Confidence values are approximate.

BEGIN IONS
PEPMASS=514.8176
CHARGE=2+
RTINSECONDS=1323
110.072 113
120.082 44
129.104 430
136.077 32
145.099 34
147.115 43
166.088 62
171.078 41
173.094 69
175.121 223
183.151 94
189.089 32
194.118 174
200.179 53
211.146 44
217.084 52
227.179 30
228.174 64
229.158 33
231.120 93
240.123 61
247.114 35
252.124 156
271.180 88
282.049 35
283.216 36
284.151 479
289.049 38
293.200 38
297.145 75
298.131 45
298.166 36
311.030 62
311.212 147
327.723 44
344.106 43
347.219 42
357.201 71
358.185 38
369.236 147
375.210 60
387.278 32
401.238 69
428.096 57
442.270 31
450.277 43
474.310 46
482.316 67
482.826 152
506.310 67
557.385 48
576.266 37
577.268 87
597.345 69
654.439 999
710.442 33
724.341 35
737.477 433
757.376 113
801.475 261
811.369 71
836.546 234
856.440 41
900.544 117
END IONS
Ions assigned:
mz,ion
175.121,y1
387.278,y3
557.385,y5
654.439,y6
327.723,y6(2+)
801.475,y7
401.238,y7(2+)
900.544,y8
228.174,b2
375.210,b3
271.180,y2-NH3
737.477,y7-CH4SO
836.546,y8-CH4SO
211.146,b2-NH3
311.212,b3-CH4SO
357.201,b3-H2O
358.185,b3-NH3
200.179,a2
347.219,a3
482.826,prec-CH4SO(2+)
506.310,prec-NH3(2+)
Candidates:
#1 KVM(+15.99)PAVVIR (99%)
Mods: oxidation on M3 | Molecular formula: C46H85N13O11S | Calculated monoisotopic mass: 1027.6212 Da | Intensity explained: 49% | Backbone bonds with an ion: 6 of 8 | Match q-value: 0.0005 | Measured neutral mass: 1027.621 Da | Order not shown by the fragments: A5-V6, V7-I8

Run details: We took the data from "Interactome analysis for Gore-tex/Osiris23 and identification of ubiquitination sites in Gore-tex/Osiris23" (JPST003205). In terms of species, the sample is from Drosophila melanogaster. Experimental condition: strain: Schneider 2 (S2) cells; material: cultured cells; medium: Sf-900II serum-free medium. Digestion was done with trypsin.